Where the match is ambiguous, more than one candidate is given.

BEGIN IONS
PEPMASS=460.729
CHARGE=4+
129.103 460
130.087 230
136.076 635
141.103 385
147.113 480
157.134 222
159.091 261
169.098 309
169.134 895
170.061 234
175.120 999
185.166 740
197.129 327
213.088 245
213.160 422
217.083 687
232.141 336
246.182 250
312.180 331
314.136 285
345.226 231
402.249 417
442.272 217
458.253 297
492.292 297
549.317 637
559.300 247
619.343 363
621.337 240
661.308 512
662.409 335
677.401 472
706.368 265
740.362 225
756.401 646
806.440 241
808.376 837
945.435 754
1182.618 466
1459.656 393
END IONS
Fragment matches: {"175.120": "y1+ +R", "312.180": "y2+ +H", "661.308": "y5+ +GYE", "808.376": "y6+ +F", "945.435": "y7+ +H", "1459.656": "y12+", "213.160": "b2+ +VL", "185.166": "a2+", "136.076": "Imm-Y", "159.091": "Imm-W"}
Assignment: VLAPADAAWHFGYEHR
Assignment confidence: fairly high
Modified residues: none | Formula: C86H118N24O22 | Calculated monoisotopic mass: 1838.8853 Da | Matched intensity: 35% | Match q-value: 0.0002 | Neutral mass: 1838.887 Da | Residues the ladder does not order: V1-L2, A3-P4, A5-W9, G12-E14

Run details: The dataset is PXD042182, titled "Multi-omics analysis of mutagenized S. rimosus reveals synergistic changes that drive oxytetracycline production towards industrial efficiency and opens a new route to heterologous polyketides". Biological source: Streptomyces rimosus subsp. rimosus. Sample details: material: cells. Proteolysis was carried out with trypsin. Acquisition instrument: Q Exactive HF. The peak lists were processed by MaxQuant, which moves fragments of known charge to their 1+ m/z.